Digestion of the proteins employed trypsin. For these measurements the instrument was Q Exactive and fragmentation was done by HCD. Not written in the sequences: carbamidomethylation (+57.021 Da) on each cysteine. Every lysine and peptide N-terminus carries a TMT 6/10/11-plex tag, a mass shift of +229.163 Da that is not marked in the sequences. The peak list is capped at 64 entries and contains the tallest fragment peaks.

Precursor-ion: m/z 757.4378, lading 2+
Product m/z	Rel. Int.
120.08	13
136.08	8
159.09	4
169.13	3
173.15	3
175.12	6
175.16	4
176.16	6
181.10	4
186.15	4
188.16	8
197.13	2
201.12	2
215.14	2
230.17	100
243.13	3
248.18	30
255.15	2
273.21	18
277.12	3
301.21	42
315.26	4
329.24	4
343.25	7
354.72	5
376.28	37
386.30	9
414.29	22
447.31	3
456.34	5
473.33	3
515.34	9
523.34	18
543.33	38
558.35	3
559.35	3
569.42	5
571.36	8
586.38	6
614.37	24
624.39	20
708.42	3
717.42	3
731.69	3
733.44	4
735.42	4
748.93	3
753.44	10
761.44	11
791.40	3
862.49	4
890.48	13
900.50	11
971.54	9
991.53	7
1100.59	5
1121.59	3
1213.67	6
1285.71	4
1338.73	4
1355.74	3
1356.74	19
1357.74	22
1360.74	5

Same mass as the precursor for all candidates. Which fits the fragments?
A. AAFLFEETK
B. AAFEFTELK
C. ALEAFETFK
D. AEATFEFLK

(C)

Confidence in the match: firm
Annotation: 230.17 (whole tag), 301.21 (b1), 543.33 (b3), 376.28 (y1), 614.37 (b4), 414.29 (b2), 624.39 (y3), 273.21 (a1), 523.34 (y2), 890.48 (b6), 120.08 (F immonium), 761.44 (b5), 900.50 (y5), 753.44 (y4), 971.54 (y6), 515.34 (a3), 386.30 (a2), 991.53 (b7), 586.38 (a4), 1213.67 (y8), 1100.59 (y7), 733.44 (a5), 735.42 (y4-H2O), 862.49 (a6), 277.12 (int. FE), 243.13 (int. LE), 215.14 (int. LE-CO)